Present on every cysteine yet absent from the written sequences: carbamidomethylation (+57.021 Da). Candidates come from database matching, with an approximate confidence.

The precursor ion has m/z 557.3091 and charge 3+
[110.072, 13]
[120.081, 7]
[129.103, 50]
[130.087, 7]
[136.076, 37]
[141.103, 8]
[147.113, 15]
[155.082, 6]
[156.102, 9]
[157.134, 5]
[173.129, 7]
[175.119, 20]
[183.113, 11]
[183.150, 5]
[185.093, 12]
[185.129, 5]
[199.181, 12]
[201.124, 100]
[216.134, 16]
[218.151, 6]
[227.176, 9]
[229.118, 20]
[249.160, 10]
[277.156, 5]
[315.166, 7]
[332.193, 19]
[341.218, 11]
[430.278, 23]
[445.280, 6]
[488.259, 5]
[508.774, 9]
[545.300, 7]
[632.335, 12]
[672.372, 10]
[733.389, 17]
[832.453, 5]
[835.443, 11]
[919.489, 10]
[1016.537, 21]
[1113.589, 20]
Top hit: DIISKPPSVTSDAAIR
Confidence in the match: 99%
Precursor error: +0.5 ppm; Matched intensity: 55%; Backbone bonds with an ion: 10 of 15; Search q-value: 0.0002; From protein: 26S proteasome non-ATPase regulatory subunit 11 (rpn-6, Q1K564); Taxon: Neurospora crassa; Measured neutral mass: 1668.905 Da; Stretches of unproven order: D1-I2, I3-K5, A13-I15
Peak annotations: 157.13 int. AI-CO | 175.12 y1 | 185.09 int. PS | 185.13 int. AI | 199.18 int. II-CO | 201.12 a2 | 216.13 int. SK | 227.18 int. II | 229.12 b2 | 430.28 y4 | 508.77 y10 2+ | 545.30 y5 | 632.34 y6 | 733.39 y7 | 832.45 y8 | 919.49 y9 | 1016.54 y10 | 1113.59 y11

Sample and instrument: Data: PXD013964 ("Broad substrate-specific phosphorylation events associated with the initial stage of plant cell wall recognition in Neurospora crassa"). The specimen is from Neurospora crassa. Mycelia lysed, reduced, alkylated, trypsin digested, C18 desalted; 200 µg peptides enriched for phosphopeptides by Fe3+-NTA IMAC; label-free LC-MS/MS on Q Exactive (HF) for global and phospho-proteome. Sample conditions: strain: FGSC 2489; genotype: wild type; medium: Vogel's salts, pre-grown on 2% sucrose; treatment: D-galacturonic acid + L-rhamnose; dose: 1 mM each; time: 2 minute. Peptides were generated by digestion with trypsin.